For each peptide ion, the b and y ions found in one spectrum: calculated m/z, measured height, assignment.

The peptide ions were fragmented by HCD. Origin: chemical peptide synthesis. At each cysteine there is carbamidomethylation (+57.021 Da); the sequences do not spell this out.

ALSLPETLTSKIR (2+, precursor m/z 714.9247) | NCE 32
	175.119=40 <y1>
	185.128=140 <b2>
	272.160=320 <b3>
	288.203=10 <y2>
	385.245=10 <b4>
	409.758=10 <y7^2>
	503.330=20 <y4>
	522.806=490 <y9^2>
	579.348=70 <y10^2>
	604.378=70 <y5>
	622.864=50 <y11^2>
	717.462=40 <y6>
	818.509=120 <y7>
	947.552=60 <y8>
	1044.605=999 <y9>
	1157.689=30 <y10>
	1244.721=110 <y11>

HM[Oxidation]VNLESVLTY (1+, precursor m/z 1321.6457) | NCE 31
	283.129=40 <y2>
	285.102=999 <b2>
	384.170=390 <b3>
	396.213=30 <y3>
	498.213=500 <b4>
	611.297=639 <b5>
	740.340=839 <b6>
	827.372=509 <b7>
	926.440=519 <b8>
	1039.524=390 <b9>
	1140.572=130 <b10>

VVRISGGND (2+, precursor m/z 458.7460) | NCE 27
	134.045=360 <y1>
	199.144=300 <b2>
	248.088=140 <y2>
	305.109=40 <y3>
	335.206=20 <b7^2>
	355.245=330 <b3>
	362.131=50 <y4>
	392.227=90 <b8^2>
	449.163=50 <y5>
	468.329=160 <b4>
	555.361=250 <b5>
	562.247=100 <y6>
	612.383=160 <b6>
	669.404=350 <b7>
	718.348=999 <y7>
	783.447=190 <b8>
	817.416=210 <y8>

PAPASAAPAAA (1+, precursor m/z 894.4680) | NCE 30
	169.097=190 <b2>
	266.150=899 <b3>
	329.182=220 <y4>
	337.187=170 <b4>
	424.219=999 <b5>
	495.256=809 <b6>
	566.293=959 <b7>
	663.346=190 <b8>
	734.383=130 <b9>
	805.420=70 <b10>

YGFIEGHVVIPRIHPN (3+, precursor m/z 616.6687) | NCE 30
	133.061=210 <y1>
	221.092=180 <b2>
	230.114=999 <y2>
	367.172=80 <y3>
	368.160=240 <b3>
	481.245=300 <b4>
	522.819=20 <y9^2>
	591.349=70 <y10^2>
	619.859=200 <y11^2>
	636.358=250 <y5>
	684.381=350 <y12^2>
	684.875=360 <b12^2>
	733.410=200 <y6>
	740.923=340 <y13^2>
	741.417=340 <b13^2>
	804.367=30 <b7>
	809.946=270 <b14^2>
	814.457=160 <y14^2>
	842.968=290 <y15^2>
	846.494=120 <y7>
	858.473=50 <b15^2>
	903.436=30 <b8>
	945.563=160 <y8>
	1044.631=80 <y9>
	1115.588=20 <b10>
	1481.826=40 <b13>

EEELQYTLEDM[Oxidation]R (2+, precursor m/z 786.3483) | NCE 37
	175.119=431 <y1>
	259.092=999 <b2>
	322.154=908 <y2>
	388.135=636 <b3>
	501.219=114 <b4>
	566.224=295 <y4>
	679.308=272 <y5>
	780.356=477 <y6>
	943.419=500 <y7>
	1071.478=159 <y8>
	1184.562=114 <y9>

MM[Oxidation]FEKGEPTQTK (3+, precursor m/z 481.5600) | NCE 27
	147.113=90 <y1>
	248.160=60 <y2>
	279.083=220 <b2>
	287.663=310 <y5^2>
	370.659=10 <b6^2>
	376.219=30 <y3>
	426.152=30 <b3>
	435.180=180 <b7^2>
	444.743=150 <y8^2>
	477.267=90 <y4>
	483.707=20 <b8^2>
	509.264=70 <y9^2>
	534.230=10 <b9^2>
	555.194=50 <b4>
	574.320=689 <y5>
	582.798=999 <y10^2>
	656.316=909 <y11^2>
	683.289=30 <b5>
	703.362=30 <y6>
	740.311=30 <b6>
	760.384=190 <y7>
	869.353=90 <b7>
	888.479=80 <y8>
	1017.521=30 <y9>

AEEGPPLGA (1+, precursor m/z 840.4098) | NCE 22
	201.087=10 <b2>
	357.213=20 <y4>
	387.151=20 <b4>
	454.266=989 <y5>
	484.204=130 <b5>
	511.287=549 <y6>
	581.257=70 <b6>
	640.330=340 <y7>
	694.341=999 <b7>
	751.362=370 <b8>
	769.373=20 <y8>